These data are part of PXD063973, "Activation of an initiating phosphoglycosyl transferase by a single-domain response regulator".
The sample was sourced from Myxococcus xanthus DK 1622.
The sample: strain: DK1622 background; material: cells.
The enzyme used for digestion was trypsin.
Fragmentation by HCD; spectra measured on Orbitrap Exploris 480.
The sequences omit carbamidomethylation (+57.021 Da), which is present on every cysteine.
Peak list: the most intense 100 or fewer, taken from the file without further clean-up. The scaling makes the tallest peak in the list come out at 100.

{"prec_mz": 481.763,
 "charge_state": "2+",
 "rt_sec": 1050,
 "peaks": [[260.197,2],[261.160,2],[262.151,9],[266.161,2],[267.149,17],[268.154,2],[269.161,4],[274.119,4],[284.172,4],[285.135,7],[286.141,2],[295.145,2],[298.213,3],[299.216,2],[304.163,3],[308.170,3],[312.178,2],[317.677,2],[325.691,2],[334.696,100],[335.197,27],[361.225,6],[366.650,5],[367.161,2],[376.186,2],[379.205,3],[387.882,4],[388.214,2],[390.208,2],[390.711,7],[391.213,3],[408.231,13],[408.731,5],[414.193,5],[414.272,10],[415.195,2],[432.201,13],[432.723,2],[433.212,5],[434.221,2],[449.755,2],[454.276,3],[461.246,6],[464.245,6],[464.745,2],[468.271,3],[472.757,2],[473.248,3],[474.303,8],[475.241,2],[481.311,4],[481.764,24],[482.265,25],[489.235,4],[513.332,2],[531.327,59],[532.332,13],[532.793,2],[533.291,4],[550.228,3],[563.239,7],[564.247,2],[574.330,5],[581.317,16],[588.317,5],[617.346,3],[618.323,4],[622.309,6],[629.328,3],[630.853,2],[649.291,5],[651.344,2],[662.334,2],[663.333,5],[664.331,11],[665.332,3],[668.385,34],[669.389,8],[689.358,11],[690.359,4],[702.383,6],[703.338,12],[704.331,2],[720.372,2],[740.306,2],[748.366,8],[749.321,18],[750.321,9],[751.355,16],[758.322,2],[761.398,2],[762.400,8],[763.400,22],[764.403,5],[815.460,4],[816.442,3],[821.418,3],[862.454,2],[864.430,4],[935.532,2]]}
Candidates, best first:
1. FFHGIVSR [99%]
Modifications: none; Theoretical neutral mass: 961.5134 Da; Backbone bonds with an ion: 5 of 7; Protein match: Rhs element Vgr family protein (MXAN_4800, Q1D312); Organism: Myxococcus xanthus; Observed mass: 961.511 Da; Order not fixed by the main ion series: I5-V6, S7-R8
Marked peaks: y2+ at 262.15 | y4+ at 474.30 | y5+ at 531.33 | y6+ at 668.39 | y6++ at 334.70 | y7+ at 815.46 | y7++ at 408.23 | b2+ at 295.15 | b3+ at 432.20 | y6-H2O++ at 325.69 | b3-H2O+ at 414.19 | a2+ at 267.15 | prec-H2O++ at 472.76 | prec-NH3++ at 473.25 | prec++ at 481.76 | FH internal at 285.14 | HGI internal at 308.17 | a2+ M+1 at 268.15 | FH internal M+1 at 286.14 | y6++ M+1 at 335.20 | y7++ M+1 at 408.73 | b3-H2O+ M+1 at 415.20 | prec++ M+1 at 482.27 | y5+ M+1 at 532.33 | y6+ M+1 at 669.39